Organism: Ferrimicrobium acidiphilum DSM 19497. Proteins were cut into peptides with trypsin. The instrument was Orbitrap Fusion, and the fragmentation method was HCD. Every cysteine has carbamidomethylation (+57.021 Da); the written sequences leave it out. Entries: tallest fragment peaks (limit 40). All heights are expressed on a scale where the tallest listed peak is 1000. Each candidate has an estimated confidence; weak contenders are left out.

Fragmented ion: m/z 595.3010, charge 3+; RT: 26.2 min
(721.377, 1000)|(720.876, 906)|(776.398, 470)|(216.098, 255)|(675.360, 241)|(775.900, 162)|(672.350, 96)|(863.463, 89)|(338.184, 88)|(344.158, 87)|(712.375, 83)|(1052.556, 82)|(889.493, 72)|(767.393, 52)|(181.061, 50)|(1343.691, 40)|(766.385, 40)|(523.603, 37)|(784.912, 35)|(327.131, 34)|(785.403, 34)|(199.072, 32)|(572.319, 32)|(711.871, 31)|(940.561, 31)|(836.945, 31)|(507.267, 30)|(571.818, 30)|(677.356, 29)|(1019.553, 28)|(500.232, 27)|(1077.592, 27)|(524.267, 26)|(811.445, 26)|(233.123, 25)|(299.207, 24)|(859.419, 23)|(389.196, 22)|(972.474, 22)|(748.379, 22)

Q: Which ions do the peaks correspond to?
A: y4 = 507.267, y6 = 675.360, y6++ = 338.184, y8 = 889.493, y9 = 1052.556, y12 = 1343.691, y12++ = 672.350, y13++ = 720.876, y14++ = 784.912, y14+++ = 523.603, b2 = 216.098, b3 = 344.158, y13-H2O++ = 711.871, y14-H2O++ = 775.900, b2-NH3 = 199.072, b3-NH3 = 327.131, internal PPGH = 389.196, y13++ isotope = 721.377

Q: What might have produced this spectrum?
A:
1. SQQPPGHYLTPAQFGR (prob. 0.99)